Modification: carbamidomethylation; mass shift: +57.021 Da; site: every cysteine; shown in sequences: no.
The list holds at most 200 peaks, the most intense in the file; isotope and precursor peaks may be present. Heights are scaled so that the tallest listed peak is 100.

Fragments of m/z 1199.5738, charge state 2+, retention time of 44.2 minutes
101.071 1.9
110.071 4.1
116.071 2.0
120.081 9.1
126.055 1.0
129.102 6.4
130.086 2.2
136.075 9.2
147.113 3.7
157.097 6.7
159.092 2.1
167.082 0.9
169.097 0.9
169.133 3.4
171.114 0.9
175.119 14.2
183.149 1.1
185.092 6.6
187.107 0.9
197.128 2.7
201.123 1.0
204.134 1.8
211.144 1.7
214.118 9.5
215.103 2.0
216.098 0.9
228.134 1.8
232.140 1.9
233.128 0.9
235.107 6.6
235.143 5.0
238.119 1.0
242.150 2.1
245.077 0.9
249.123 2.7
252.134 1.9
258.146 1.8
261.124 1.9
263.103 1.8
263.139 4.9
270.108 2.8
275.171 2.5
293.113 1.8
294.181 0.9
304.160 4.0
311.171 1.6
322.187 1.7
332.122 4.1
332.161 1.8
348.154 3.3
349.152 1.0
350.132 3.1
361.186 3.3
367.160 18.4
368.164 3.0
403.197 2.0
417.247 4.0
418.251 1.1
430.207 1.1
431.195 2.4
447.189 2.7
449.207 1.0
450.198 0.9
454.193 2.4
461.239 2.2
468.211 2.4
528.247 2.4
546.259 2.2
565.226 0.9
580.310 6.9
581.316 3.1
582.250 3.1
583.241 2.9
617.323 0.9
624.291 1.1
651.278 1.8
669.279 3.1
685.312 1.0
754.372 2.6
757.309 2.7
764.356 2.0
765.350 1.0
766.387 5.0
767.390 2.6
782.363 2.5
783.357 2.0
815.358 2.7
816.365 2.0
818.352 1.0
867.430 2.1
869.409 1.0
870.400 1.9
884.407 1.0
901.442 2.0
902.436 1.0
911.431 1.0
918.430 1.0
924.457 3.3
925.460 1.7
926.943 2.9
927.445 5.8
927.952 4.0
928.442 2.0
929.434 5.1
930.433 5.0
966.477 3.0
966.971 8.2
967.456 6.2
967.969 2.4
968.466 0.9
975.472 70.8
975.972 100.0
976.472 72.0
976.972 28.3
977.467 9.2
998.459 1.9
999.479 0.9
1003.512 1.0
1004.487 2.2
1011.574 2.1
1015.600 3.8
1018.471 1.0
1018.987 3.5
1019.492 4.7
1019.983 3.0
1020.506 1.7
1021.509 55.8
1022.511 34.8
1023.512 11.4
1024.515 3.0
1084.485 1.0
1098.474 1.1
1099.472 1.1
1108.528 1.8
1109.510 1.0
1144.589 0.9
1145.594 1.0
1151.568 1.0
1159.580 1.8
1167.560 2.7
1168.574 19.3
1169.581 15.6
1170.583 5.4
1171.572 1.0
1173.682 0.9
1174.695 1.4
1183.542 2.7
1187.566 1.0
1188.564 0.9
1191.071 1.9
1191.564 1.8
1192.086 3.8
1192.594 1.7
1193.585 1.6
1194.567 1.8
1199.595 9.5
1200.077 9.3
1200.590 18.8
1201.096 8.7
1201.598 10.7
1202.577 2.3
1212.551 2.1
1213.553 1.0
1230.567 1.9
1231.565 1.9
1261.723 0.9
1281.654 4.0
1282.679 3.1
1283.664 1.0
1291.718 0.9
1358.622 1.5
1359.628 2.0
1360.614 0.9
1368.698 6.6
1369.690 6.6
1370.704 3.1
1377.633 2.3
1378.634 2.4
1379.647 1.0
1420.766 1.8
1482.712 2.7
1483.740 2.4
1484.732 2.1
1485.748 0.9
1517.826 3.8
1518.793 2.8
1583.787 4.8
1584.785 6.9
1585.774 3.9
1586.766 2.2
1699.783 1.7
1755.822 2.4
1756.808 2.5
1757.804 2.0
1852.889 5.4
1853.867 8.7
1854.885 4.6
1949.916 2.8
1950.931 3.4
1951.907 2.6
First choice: VN[Deamidated]FSPPGDTNSLFPGTWYLER 99%
Modified residues: deamidation on N2 | Formula: C111H156N26O34 | Calculated mass: 2397.1277 Da | Precursor error: +2.2 ppm | Matched intensity: 68% | Organism: Homo sapiens | Measured neutral mass: 2397.133 Da
Assigned peaks: imm. F = 120.081, imm. Y = 136.075, int. SP-CO = 157.097, imm. W = 159.092, int. SP-H2O = 167.082, y1 = 175.119, int. SP = 185.092, a2 = 187.107, int. SL = 201.123, b2 = 215.103, int. TN = 216.098, int. FS = 235.107, int. PPG = 252.134, int. N[Deamidated]F = 263.103, int. PGD = 270.108, y2 = 304.160, int. N[Deamidated]FS-H2O = 332.122, int. FSP = 332.161, int. N[Deamidated]FS = 350.132, int. PPGD = 367.160, int. PPGD isotope = 368.164, int. FPGT = 403.197, y3 = 417.247, y3 isotope = 418.251, b4-H2O = 431.195, int. N[Deamidated]FSP = 447.189, b4 = 449.207, int. PPGDT = 468.211, b5-H2O = 528.247, b5 = 546.259, y4 = 580.310, y4 isotope = 581.316, int. PPGDTN = 582.250, y5 = 766.387, y5 isotope = 767.390, b8 = 815.358, b8 isotope = 816.365, y6 = 867.430, y15-H2O^2 = 869.409, y16-NH3^2 = 918.430, y7 = 924.457, y7 isotope = 925.460, y16^2 = 926.943, y16^2 isotope = 927.445, y16^2 2nd isotope = 927.952, y17-H2O^2 = 966.477, y17-NH3^2 = 966.971, y17^2 = 975.472, y17^2 isotope = 975.972, y17^2 2nd isotope = 976.472, y17^2 3rd isotope = 976.972, y8-H2O = 1003.512, y8-NH3 = 1004.487, y18^2 = 1018.987, y18^2 isotope = 1019.492, y8 = 1021.509, y8 isotope = 1022.511, y8 2nd isotope = 1023.512, y8 3rd isotope = 1024.515, y9-NH3 = 1151.568, y9 = 1168.574, y9 isotope = 1169.581, y9 2nd isotope = 1170.583, precursor-NH3^2 = 1191.071, precursor-NH3^2 isotope = 1191.564, b12-H2O = 1212.551, b12-H2O isotope = 1213.553, b12 = 1230.567, b12 isotope = 1231.565, y10 = 1281.654, b13-H2O = 1359.628, b13-NH3 = 1360.614, y11 = 1368.698, b13 = 1377.633, b13 isotope = 1378.634, b13 2nd isotope = 1379.647, y12 = 1482.712, y13 = 1583.787, y13 isotope = 1584.785, y15 = 1755.822, y16 = 1852.889, y17 = 1949.916, y17 isotope = 1950.931

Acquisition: Source organism: Homo sapiens. For digestion, trypsin was used. These are HCD spectra.